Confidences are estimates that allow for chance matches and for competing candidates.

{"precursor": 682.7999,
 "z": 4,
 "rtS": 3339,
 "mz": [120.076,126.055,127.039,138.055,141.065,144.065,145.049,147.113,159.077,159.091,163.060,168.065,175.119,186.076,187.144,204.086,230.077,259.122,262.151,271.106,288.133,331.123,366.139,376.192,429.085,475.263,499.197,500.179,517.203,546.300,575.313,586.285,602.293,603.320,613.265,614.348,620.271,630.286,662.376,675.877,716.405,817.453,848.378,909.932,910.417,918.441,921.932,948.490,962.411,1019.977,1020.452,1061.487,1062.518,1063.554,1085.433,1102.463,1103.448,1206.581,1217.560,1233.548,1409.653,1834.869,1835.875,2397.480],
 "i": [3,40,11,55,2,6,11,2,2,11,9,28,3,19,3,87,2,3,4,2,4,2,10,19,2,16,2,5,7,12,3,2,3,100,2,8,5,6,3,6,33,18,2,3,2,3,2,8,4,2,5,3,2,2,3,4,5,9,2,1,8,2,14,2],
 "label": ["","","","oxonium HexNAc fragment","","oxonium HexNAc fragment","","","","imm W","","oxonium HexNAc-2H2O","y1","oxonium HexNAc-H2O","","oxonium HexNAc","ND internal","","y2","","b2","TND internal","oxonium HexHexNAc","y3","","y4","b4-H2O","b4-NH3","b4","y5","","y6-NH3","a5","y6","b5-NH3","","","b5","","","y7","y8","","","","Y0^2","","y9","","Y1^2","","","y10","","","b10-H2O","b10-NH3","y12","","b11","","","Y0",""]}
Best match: WTNDLGSN[Glycan:HexNAc2Hex3]MTIGAVNSR
Confidence in the match: 90%
PTMs: an N-glycan of composition HexNAc2Hex3 on N8
Chemical formula: C110H178N26O52S
Theoretical neutral mass: 2727.1804 Da
Error: -3.6 ppm
Backbone bonds with an ion: 13 of 16
Protein: Avidin (AVD, P02701)
Organism: Gallus gallus
Stretches of unproven order: W1-T2, N3-D4, G6-S7

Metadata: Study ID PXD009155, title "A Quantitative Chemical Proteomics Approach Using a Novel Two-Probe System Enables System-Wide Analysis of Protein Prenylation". The study covers Homo sapiens and Mus musculus. The peptides result from digestion with trypsin. Instrument for these spectra: Q Exactive.